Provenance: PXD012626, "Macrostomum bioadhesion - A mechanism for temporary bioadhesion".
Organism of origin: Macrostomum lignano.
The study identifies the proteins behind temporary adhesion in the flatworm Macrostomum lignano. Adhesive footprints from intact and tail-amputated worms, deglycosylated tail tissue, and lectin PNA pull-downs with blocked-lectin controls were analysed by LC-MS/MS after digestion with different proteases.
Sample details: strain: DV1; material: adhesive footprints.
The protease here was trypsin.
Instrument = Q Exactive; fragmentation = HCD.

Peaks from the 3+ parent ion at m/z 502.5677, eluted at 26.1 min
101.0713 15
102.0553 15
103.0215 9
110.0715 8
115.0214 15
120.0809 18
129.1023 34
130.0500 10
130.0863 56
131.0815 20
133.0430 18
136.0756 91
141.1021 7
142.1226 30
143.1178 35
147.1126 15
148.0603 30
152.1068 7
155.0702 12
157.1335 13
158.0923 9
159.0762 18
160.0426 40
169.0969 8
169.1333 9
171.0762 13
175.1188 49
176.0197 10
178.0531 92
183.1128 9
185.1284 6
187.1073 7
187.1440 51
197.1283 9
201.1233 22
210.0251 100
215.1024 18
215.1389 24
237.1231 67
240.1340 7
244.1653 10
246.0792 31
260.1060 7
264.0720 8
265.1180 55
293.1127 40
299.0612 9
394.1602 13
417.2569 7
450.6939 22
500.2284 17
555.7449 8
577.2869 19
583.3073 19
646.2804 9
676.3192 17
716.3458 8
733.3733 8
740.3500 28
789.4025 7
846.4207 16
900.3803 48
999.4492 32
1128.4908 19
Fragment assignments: 175.1188 [y1], 417.2569 [y3], 577.2869 [y4], 740.3500 [y5], 900.3803 [y6], 450.6939 [y6++], 999.4492 [y7], 500.2284 [y7++], 1128.4908 [y8], 646.2804 [y9++], 215.1389 [b2], 158.0923 [y1-NH3], 555.7449 [y8-H2O++], 197.1283 [b2-H2O], 187.1440 [a2], 394.1602 [int. TYE], 102.0553 [imm E], 133.0430 [imm C(cam)], 136.0756 [imm Y]
Possible peptides: {"ITYEVC[Carbamidomethyl]YC[Carbamidomethyl]NKR": 0.99}
Chemical formula: C64H100N18O20S2 | Precursor mass error: +0.7 ppm | Bonds covered: 8 of 10 | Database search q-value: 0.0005 | Observed mass: 1504.681 Da | Residues the ladder does not order: I1-T2, N9-K10